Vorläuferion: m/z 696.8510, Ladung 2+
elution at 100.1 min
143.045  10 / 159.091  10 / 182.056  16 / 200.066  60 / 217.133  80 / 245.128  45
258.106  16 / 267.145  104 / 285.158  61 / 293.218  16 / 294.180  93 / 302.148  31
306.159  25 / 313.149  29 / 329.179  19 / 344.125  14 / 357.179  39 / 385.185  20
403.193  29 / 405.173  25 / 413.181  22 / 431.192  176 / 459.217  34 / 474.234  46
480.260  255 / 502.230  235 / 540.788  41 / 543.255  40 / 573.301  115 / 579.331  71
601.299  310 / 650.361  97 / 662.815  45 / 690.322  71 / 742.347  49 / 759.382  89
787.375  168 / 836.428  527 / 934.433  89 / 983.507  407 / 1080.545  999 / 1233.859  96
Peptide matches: {"[Formyl]-NGIPFGEAVWFK": "85%", "other": "15%"}
Modified residues: formylation on the N-terminus | Chemical formula: C68H93N15O17 | Calculated mass: 1391.6874 Da | Matched intensity: 76% | Cleavages seen: 9 of 11 | Observed mass: 1391.687 Da | Order not shown by the fragments: G6-E7, F11-K12
Peak labels:
- b1, 143.045
- W immonium, 159.091
- b2-H2O, 182.056
- b2, 200.066
- int PF-CO, 217.133
- int PF, 245.128
- int GEA, 258.106
- a3, 285.158
- y2, 294.180
- int PFG, 302.148
- b3, 313.149
- int GEAV, 357.179
- int FGEA, 405.173
- int PFGE, 431.192
- y3, 480.260
- int PFGEA, 502.230
- y4, 579.331
- int PFGEAV, 601.299
- y5, 650.361
- y7, 836.428
- y8, 983.507
- y9, 1080.545

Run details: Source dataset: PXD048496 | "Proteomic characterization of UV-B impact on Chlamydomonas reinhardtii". Sample origin: Chlamydomonas reinhardtii. Proteolysis: trypsin. What were the spectra measured on? Q Exactive HF.